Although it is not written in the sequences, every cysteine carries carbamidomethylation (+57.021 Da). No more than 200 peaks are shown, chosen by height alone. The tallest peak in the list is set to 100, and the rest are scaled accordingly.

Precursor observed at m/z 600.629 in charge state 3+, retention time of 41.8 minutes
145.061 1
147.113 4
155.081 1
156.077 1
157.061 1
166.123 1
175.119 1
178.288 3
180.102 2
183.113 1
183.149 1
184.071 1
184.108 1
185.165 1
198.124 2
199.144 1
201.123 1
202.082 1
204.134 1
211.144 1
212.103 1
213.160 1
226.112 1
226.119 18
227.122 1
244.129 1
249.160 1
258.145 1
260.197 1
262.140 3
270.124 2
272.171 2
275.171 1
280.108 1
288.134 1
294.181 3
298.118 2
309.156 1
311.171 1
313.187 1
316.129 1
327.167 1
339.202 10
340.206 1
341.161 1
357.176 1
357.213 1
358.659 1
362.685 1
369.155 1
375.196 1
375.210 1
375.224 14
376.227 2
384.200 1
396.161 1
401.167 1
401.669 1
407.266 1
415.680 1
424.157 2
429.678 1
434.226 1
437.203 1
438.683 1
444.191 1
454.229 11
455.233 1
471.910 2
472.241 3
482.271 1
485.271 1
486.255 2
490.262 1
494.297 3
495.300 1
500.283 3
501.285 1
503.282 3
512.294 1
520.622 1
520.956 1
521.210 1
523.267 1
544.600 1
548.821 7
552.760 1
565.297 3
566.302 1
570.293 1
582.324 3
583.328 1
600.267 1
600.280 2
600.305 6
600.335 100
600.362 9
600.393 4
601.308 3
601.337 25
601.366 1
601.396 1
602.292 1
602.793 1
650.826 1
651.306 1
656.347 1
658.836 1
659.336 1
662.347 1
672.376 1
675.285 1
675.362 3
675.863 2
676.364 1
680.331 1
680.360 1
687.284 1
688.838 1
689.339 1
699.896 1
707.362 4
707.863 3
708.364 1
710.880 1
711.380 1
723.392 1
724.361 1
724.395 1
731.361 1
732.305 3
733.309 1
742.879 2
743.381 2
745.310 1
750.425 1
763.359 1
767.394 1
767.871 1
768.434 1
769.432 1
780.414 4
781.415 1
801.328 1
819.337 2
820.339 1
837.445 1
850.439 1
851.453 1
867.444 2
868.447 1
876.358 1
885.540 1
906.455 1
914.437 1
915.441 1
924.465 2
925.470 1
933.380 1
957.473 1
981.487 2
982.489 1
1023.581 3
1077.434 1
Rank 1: EWAPLVM(ox)EGRDPQQK (90%)
Mods: oxidation on M7
Formula: C78H122N22O25S
Share of listed intensity explained: 11%
From protein: Malate:quinone oxidoreductase (mqo, Q8XE45)
Taxon: Escherichia coli
Order taken from the database: E1-W2, E8-D11, P12-Q13
Peak assignments:
mz,ion
707.362,y12²⁺
147.113,y1
472.241,y12³⁺ isotope
500.283,y4
707.863,y12²⁺ isotope
675.362,y12-CH4SO²⁺
471.910,y12³⁺
298.118,b2-H2O
675.863,y12-CH4SO²⁺ isotope
742.879,y13²⁺
743.381,y13²⁺ isotope
288.134,a2
658.836,y11²⁺
602.292,y10²⁺
708.364,y12²⁺ 2nd isotope
501.285,y4 isotope
275.171,y2
602.793,y10²⁺ isotope
676.364,y12-CH4SO²⁺ 2nd isotope
711.380,y13-CH4SO²⁺ isotope
316.129,b2
570.293,y10-CH4SO²⁺
369.155,b3-H2O
710.880,y13-CH4SO²⁺
659.336,y11²⁺ isotope
482.271,y4-H2O
957.473,y8
258.145,y2-NH3
763.359,b13²⁺
552.760,y9²⁺

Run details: The origin of the sample is Escherichia coli. Conditions of this sample: run type: fraction series; strain: K12; material: affinity pull-down eluate from cell lysate; genotype: SPA-tagged nusG; treatment: anti-FLAG pull-down, bait NusG; extract: sulfo-SDA crosslinked tryptic peptides, peptide size exclusion fraction; fraction: SEC fraction 10. Protein cleavage by trypsin. The data come from Orbitrap Fusion Lumos.